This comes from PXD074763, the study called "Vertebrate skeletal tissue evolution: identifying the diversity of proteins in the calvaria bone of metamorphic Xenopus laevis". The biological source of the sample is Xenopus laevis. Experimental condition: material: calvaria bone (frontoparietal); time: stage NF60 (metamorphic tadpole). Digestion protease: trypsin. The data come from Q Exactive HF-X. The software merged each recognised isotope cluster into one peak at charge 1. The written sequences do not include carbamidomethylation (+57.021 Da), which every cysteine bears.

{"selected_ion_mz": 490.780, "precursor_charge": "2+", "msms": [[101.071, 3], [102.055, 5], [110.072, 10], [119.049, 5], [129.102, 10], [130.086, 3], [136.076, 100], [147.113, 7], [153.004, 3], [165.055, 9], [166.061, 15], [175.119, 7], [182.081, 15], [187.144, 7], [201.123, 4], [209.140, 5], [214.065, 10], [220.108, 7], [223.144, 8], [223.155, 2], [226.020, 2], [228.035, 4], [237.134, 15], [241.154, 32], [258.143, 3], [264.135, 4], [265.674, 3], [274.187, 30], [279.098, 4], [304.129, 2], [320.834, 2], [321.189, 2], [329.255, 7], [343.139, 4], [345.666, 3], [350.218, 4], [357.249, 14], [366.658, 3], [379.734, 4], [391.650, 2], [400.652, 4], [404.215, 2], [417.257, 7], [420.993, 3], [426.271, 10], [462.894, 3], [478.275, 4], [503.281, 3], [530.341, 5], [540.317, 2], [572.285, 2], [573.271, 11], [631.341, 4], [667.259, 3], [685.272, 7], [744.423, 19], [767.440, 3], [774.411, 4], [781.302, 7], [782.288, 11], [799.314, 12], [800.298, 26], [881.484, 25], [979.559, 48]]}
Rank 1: VHLQVQEK, 99%
Mods: none | Chemical formula: C43H73N13O13 | Theoretical neutral mass: 979.5451 Da | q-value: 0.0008 | Termini: one end was not made by the enzyme | Order not shown by the fragments: Q6-E7
What each peak is:
mz,ion
881.48,y7
744.42,y6
237.13,b2
110.07,immonium H
129.10,y1-18
147.11,y1
102.06,immonium E
209.14,a2
631.34,y5
478.28,b4
350.22,b3
503.28,y4
130.09,y1-17
258.14,y2-18
101.07,immonium Q
404.22,y3